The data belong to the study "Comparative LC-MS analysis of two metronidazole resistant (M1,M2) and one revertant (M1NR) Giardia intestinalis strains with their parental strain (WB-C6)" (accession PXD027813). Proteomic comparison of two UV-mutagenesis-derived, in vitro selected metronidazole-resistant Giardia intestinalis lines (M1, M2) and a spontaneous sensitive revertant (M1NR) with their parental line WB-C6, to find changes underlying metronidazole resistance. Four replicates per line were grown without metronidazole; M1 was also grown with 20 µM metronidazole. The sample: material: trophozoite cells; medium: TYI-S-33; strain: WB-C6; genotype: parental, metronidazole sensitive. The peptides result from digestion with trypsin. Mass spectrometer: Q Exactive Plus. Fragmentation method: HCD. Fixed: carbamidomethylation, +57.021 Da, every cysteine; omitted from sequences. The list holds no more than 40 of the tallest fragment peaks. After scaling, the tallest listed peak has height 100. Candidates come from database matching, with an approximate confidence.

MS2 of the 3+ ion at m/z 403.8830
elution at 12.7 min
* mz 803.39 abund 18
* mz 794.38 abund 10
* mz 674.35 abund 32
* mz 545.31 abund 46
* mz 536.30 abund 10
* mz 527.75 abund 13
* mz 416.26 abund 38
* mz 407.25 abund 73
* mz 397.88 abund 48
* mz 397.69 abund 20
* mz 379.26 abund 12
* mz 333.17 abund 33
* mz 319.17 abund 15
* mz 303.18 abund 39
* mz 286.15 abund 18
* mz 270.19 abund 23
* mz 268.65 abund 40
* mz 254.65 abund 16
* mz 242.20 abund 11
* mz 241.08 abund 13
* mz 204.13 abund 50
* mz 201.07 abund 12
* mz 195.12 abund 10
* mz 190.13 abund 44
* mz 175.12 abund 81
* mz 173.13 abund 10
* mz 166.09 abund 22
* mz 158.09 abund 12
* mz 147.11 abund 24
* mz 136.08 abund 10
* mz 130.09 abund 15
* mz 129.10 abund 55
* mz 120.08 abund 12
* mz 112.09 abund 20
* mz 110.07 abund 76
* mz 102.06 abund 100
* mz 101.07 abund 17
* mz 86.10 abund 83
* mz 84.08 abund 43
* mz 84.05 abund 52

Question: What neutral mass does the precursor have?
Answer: In daltons, 1208.627, from (m/z − 1.00728) × 3.

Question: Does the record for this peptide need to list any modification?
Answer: Negative.

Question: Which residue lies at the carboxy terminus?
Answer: It is arginine (R).

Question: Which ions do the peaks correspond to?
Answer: 175.12 -> y1 | 303.18 -> y2 | 416.26 -> y3 | 545.31 -> y4 | 674.35 -> y5 | 803.39 -> y6 | 270.19 -> b2 | 407.25 -> b3 | 204.13 -> b3 2+ | 536.30 -> b4 | 268.65 -> b4 2+ | 333.17 -> b5 2+ | 794.38 -> b6 | 397.69 -> b6 2+ | 158.09 -> y1-NH3 | 286.15 -> y2-NH3 | 195.12 -> b3-H2O 2+ | 242.20 -> a2 | 379.26 -> a3 | 397.88 -> prec-H2O 3+ | 84.05 -> immonium E-H2O | 86.10 -> immonium L/I | 101.07 -> immonium Q | 102.06 -> immonium E | 110.07 -> immonium H | 112.09 -> immonium R-NH3

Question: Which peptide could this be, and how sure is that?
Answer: RIHEEEIQR [0.99]